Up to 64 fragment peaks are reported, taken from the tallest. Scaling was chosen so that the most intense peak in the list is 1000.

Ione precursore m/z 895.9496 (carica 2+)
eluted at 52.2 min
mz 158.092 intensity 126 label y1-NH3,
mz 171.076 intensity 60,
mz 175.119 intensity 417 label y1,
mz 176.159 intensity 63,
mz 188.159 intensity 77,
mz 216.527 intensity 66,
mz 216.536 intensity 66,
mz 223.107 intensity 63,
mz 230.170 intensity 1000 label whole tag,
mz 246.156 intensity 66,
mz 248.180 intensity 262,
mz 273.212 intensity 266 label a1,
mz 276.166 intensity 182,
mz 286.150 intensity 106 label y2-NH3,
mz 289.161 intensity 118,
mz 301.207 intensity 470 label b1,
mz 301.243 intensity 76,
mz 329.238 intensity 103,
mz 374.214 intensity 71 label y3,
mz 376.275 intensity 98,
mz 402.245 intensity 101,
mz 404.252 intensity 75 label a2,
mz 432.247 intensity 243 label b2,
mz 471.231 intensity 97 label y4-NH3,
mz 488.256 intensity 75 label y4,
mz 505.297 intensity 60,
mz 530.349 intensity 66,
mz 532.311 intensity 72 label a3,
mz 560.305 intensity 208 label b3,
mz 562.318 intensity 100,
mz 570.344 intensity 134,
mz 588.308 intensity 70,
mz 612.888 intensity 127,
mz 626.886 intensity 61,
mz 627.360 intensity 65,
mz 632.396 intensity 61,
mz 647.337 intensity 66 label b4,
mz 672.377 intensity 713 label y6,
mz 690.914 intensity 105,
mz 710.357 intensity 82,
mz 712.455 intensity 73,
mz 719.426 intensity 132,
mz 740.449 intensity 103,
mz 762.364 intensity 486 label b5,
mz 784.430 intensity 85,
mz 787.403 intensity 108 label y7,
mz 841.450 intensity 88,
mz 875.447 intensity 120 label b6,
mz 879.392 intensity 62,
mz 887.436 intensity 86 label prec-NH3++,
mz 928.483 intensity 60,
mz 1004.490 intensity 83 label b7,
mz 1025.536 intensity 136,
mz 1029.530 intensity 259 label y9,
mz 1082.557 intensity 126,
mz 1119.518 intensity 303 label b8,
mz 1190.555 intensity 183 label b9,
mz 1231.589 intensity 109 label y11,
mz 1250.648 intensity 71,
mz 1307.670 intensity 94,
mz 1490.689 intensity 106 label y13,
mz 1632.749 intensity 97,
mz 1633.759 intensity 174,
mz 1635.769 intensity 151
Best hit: [TMT6plex]-AMQSDLEDAINAQR
P(correct): 0.99
Other possibilities: n/a
Formula: C70[13C]4H124N21[15N]O27S | Monoisotopic mass: 1789.8832 Da | Explained intensity: 61% | Backbone bonds with an ion: 12 of 13 | From protein: Paramyosin (A0A286QYA2) | Stretches of unproven order: A12-Q13

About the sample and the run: The analysed material came from Haliotis discus hannai. Sample conditions: run type: fraction series; material: cerebral ganglion; time of day: 00:00 (group D) and 12:00 (group L) mixed in TMT set. Proteolytic enzyme: trypsin. The peptide ions were fragmented by HCD; the mass spectrometer was LTQ FT.